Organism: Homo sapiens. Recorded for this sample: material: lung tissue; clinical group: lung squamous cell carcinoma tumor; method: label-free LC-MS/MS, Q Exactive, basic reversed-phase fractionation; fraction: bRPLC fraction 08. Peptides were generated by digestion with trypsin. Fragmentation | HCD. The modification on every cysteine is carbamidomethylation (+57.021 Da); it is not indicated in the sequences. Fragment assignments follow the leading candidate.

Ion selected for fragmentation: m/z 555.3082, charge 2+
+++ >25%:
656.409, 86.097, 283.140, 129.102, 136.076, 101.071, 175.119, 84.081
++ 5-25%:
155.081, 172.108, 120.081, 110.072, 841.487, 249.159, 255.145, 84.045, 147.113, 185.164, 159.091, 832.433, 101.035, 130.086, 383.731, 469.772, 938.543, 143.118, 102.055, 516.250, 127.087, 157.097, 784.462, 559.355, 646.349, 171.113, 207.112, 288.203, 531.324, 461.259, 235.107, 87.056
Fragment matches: 175.119 -> y1, 288.203 -> y2, 559.355 -> y5, 656.409 -> y6, 784.462 -> y7, 841.487 -> y8, 938.543 -> y9, 469.772 -> y9(2+), 101.035 -> b1, 383.731 -> y7-H2O(2+), 461.259 -> y9-NH3(2+), 283.140 -> int(PGQ), 84.045 -> imm Q-NH3, 86.097 -> imm L/I, 101.071 -> imm Q
Call: [+43.0058]-GAPGQPGTILR (near certain, 99%)
Chemical formula: C47H80N16O15
Error: +2.6 ppm
Backbone bonds with an ion: 8 of 10
Protein: Host cell factor 1 (HCFC1, P51610)
Position in protein: 837-847
Observed mass: 1108.602 Da
Order not fixed by the main ion series: G7-I9